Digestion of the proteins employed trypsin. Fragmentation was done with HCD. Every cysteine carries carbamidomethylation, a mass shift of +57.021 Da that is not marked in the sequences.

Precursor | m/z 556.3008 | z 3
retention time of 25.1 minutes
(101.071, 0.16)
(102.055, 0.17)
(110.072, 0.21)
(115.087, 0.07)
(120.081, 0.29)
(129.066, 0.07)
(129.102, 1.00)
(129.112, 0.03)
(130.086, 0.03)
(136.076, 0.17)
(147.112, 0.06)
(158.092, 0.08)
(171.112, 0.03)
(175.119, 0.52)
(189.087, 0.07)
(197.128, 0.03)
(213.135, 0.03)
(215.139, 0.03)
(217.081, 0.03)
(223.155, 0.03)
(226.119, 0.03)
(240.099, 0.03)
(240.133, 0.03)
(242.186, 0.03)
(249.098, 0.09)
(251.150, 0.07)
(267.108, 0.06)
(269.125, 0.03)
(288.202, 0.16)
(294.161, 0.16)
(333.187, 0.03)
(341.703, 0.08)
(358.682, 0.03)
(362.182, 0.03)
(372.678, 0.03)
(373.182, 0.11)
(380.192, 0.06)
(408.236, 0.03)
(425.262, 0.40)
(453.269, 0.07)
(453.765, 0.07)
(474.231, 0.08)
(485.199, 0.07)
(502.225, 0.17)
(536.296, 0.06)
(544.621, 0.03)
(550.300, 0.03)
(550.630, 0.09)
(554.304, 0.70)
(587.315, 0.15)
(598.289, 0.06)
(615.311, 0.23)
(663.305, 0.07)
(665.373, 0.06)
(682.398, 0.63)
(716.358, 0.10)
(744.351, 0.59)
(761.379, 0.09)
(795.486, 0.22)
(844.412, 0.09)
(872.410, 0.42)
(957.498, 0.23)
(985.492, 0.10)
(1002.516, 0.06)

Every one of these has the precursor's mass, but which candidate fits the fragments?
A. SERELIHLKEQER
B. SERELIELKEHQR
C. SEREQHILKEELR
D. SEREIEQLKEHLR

It is D, SEREIEQLKEHLR.

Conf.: 99%
Fragment assignments: immonium Q at 101.071, immonium E at 102.055, immonium H at 110.072, immonium R at 129.112, y1-NH3 at 158.092, y1 at 175.119, a2 at 189.087, y3++ at 213.135, b2 at 217.081, internal HL-CO at 223.155, internal LK at 242.186, internal EH-H2O at 249.098, internal HL at 251.150, internal EH at 267.108, y2 at 288.202, y5-NH3++ at 333.187, y5++ at 341.703, internal EHL-H2O at 362.182, b6++ at 372.678, b3 at 373.182, internal EHL at 380.192, y3-NH3 at 408.236, y3 at 425.262, y7-H2O++ at 453.269, y7-NH3++ at 453.765, a4 at 474.231, b4-NH3 at 485.199, b4 at 502.225, y4-H2O at 536.296, precursor-H2O+++ at 550.300, precursor-NH3+++ at 550.630, y4 at 554.304, a5 at 587.315, b5-NH3 at 598.289, b5 at 615.311, y5-NH3 at 665.373, y5 at 682.398, a6 at 716.358, b6 at 744.351, y6 at 795.486, a7 at 844.412, b7 at 872.410, a8 at 957.498, b8 at 985.492